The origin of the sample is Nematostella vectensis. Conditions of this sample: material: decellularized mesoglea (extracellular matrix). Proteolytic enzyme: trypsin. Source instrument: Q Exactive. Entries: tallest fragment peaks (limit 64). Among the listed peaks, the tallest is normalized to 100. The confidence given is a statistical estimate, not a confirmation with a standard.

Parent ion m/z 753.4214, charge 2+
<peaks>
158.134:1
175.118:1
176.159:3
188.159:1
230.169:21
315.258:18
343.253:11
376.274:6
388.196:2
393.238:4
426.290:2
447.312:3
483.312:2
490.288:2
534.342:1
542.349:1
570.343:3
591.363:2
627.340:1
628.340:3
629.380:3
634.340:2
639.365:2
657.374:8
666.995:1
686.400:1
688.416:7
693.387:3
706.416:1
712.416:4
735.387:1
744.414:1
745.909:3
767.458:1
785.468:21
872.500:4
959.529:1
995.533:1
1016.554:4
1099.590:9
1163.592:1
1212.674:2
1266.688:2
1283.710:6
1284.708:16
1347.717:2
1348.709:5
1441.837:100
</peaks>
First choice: [TMT6plex]-IM[Oxidation]GSSPPGSAK[TMT6plex]
Est. probability: 0.99
Elemental formula: C59[13C]8H114N14[15N]2O20S
Precursor mass error: -2.8 ppm
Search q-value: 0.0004
Measured neutral mass: 1504.828 Da
Order taken from the database: none
What each peak is: 230.169 -> tag ion; 315.258 -> a1; 343.253 -> b1; 376.274 -> y1; 393.238 -> y6²⁺; 426.290 -> b2-CH4SO; 447.312 -> y2; 483.312 -> b3-CH4SO; 490.288 -> b2; 534.342 -> y3; 570.343 -> b4-CH4SO; 591.363 -> y4; 634.340 -> b4; 657.374 -> b5-CH4SO; 688.416 -> y5; 744.414 -> precursor-H2O²⁺; 767.458 -> y6-H2O; 785.468 -> y6; 872.500 -> y7; 959.529 -> y8; 995.533 -> b9-CH4SO; 1016.554 -> y9; 1099.590 -> y10-CH4SO; 1163.592 -> y10